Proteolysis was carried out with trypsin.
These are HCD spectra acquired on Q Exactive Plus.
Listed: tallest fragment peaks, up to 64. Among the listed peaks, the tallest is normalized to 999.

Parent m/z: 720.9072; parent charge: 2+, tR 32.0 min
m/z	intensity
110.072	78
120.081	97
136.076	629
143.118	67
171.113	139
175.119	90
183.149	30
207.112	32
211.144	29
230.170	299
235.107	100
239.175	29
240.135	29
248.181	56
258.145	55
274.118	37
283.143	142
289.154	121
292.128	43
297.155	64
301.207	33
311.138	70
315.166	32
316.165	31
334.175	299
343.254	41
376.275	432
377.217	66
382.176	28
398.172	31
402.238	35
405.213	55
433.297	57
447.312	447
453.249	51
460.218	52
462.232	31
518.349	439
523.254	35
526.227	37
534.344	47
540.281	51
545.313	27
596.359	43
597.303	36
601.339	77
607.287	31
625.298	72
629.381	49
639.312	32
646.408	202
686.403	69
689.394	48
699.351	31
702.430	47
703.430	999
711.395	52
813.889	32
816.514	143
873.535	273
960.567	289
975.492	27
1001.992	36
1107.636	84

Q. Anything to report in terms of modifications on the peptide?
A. Yes, the peptide bears a TMT 6/10/11-plex tag on K12.

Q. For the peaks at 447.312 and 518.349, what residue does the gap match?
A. The observed gap, 71.037, agrees with the residue mass of alanine (A), 71.037.

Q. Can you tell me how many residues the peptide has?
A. 12 residues.

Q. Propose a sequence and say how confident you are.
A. VAYFSGIGQAAK[TMT6plex]
Est. probability: 99%

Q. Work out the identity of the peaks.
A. 120.081 [imm. F] | 136.076 [imm. Y] | 143.118 [a2] | 171.113 [b2] | 207.112 [int AY-CO] | 230.170 [tag ion] | 235.107 [int AY] | 240.135 [int SGI-H2O] | 258.145 [int SGI] | 274.118 [int FSG-H2O] | 283.143 [int YF-CO] | 292.128 [int FSG] | 311.138 [int YF] | 315.166 [int SGIG] | 316.165 [b3-H2O] | 334.175 [b3] | 376.275 [y1] | 382.176 [int AYF] | 398.172 [int YFS] | 405.213 [int FSGI] | 447.312 [y2] | 518.349 [y3] | 545.313 [y9-H2O^2] | 597.303 [a6] | 607.287 [b6-H2O] | 625.298 [b6] | 629.381 [y4-NH3] | 646.408 [y4] | 686.403 [y5-NH3] | 703.430 [y5] | 816.514 [y6] | 873.535 [y7] | 960.567 [y8] | 1107.636 [y9]